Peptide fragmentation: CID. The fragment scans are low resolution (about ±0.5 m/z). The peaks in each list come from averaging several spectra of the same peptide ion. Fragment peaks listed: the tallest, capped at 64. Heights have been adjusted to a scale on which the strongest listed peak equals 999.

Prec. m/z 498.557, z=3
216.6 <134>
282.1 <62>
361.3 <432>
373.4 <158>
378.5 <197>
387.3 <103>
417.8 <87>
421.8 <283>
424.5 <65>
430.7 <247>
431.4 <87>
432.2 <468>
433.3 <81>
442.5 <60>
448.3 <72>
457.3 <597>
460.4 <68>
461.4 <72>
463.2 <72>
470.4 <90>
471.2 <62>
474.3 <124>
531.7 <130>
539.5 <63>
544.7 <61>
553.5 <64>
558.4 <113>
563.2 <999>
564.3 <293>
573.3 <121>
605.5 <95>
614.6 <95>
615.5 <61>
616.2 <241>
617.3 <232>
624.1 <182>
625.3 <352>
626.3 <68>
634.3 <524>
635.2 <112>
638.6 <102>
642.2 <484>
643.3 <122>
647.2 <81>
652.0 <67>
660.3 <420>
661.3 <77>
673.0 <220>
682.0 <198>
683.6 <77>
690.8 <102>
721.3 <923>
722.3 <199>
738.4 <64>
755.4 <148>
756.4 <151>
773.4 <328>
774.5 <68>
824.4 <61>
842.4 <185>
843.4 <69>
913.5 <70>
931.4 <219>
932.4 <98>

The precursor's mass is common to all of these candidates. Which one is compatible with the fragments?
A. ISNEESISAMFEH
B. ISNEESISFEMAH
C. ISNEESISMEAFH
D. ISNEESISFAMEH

Selected: A, ISNEESISAMFEH. The matched b and y ions number 15 for A, 10 for B, 10 for C and 10 for D.

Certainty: very strong
Assigned peaks: y3 432.2, y3^2 216.6, y4 563.2, y4^2 282.1, y5 634.3, y6 721.3, y6^2 361.3, y7^2 417.8, y8^2 461.4, y11^2 647.2, y12^2 690.8, b5 573.3, b6 660.3, b7 773.4, b7^2 387.3, b8^2 430.7, b9 931.4, b10^2 531.7, b11^2 605.5, b7-18 755.4, b7-17 756.4, b8-18 842.4, b8-18^2 421.8, b9-18 913.5, b9-18^2 457.3, y3 13C 433.3, y4 13C 564.3, y5 13C 635.2, b6 13C 661.3, y6 13C 722.3, b7 13C 774.5, b9 13C 932.4